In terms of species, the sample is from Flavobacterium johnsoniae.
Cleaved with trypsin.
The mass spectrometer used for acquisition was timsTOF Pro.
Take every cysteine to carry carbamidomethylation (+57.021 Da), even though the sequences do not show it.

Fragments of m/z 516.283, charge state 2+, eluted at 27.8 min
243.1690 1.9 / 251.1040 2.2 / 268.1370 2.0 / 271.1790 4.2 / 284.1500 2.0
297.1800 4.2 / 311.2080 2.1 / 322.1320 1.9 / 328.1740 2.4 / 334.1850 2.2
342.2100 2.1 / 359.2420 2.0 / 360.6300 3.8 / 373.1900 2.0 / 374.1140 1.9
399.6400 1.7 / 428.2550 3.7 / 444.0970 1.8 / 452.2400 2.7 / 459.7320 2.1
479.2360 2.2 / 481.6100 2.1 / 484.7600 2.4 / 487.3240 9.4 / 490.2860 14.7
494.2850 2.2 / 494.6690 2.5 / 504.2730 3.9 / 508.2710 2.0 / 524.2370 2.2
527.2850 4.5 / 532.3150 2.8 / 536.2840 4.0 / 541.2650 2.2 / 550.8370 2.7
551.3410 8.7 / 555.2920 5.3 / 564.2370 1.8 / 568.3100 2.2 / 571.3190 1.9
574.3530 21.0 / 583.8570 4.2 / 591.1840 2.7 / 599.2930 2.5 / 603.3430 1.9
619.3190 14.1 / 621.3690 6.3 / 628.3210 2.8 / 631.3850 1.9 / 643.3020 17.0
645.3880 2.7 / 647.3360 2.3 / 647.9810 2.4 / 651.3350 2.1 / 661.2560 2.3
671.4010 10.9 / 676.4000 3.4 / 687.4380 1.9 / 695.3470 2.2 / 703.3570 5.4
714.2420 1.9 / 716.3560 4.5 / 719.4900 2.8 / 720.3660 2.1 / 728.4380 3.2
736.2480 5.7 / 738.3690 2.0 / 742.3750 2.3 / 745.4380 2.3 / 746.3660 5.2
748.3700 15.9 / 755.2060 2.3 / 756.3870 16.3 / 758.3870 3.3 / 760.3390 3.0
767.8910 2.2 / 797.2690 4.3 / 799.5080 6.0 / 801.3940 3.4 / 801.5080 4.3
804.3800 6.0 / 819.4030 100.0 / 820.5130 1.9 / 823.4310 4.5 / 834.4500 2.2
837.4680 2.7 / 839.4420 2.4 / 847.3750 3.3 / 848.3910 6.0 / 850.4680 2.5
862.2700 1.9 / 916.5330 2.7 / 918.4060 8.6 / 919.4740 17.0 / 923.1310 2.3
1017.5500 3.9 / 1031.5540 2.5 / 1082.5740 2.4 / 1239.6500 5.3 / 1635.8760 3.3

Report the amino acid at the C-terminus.
R (arginine).

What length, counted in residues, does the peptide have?
It contains 9 residues.

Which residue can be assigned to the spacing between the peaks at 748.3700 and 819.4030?
The spacing of 71.0330 matches alanine (A), whose residue mass is 71.0371.

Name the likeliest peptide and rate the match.
IVAEEMAIR
Certainty: 99%

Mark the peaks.
359.2420 y(3), 490.2860 y(4), 619.3190 y(5), 748.3700 y(6), 819.4030 y(7), 459.7320 y(8)++, 271.1790 y(2)-NH3, 342.2100 y(3)-NH3, 801.3940 y(7)-H2O, 839.4420 b(8)-H2O, 1031.5540 parent

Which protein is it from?
7,8-dihydroneopterin aldolase (SAMN05444388_101931, A0A1M5HN07), residues 59 to 67.

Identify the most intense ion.
The peak at m/z 819.4030 is the ion y(7), which here means the last 7 residues (AEEMAIR), charge 1+.